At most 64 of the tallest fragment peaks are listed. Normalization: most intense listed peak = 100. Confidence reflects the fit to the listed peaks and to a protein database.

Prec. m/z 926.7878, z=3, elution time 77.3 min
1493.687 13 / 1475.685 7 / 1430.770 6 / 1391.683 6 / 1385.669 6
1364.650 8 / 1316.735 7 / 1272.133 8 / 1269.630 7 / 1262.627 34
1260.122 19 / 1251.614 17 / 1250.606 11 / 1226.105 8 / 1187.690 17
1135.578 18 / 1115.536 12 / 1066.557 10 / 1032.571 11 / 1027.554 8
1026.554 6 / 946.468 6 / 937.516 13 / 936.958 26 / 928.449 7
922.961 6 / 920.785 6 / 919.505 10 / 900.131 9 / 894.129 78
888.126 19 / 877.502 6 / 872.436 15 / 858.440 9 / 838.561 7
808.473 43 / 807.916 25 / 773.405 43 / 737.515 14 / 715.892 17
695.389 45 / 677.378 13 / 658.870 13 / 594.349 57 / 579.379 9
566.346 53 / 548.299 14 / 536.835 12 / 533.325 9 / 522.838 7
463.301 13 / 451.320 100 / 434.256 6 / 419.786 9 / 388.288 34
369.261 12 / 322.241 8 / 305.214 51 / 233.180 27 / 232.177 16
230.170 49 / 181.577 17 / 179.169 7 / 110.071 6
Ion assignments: y1 +K[TMTpro] at 451.320, y2 +D at 566.346, y3 +E at 695.389, y4 +L at 808.473, y5 +E at 937.516, y6 +E at 1066.557, b1 +[TMTpro]-K[TMTpro] at 737.515, b1^2 at 369.261, b2 +T at 838.561, b2^2 at 419.786, b3^2 +S at 463.301, b4^2 +F at 536.835, b5 +D at 1187.690, b5^2 at 594.349, b6 +E at 1316.735, b6^2 at 658.870, b7 +N at 1430.770, b7^2 at 715.892, b8^2 +D at 773.405, y3-H2O at 677.378, y5-H2O at 919.505, y7-H3PO4 at 1135.578, y8-H3PO4 at 1250.606, y9-H3PO4 at 1364.650, y10-H3PO4 at 1493.687, b9-H3PO4^2 at 807.916, b10-H3PO4^2 at 872.436, b11-H3PO4^2 at 936.958, b14-H3PO4^2 at 1115.536, prec-H3PO4^3 at 894.129, prec-H2O^3 at 920.785, tag ion at 305.214, y8-H3PO4 M+1 at 1251.614
Best match: [TMTpro]-K[TMTpro]TSFDENDS[Phospho]EELEDK[TMTpro] (99%)
Modifications: a TMTpro tag on the N-terminus, a TMTpro tag on K1, phosphorylation on S9 and a TMTpro tag on K15; Formula: C97[13C]21H188N21[15N]6O46P; Theoretical neutral mass: 2777.3466 Da; Intensity explained: 67%; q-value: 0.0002; Source protein: Eukaryotic translation initiation factor 5B (Eif5b, Q05D44); Residues: 106-120; Observed mass: 2777.342 Da; Order not fixed by the main ion series: none

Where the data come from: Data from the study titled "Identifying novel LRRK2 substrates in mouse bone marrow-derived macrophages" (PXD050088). Sample origin: Mus musculus. The sample: material: bone marrow-derived macrophages. Proteolysis: trypsin. Acquisition details: instrument Orbitrap Eclipse, fragmentation HCD.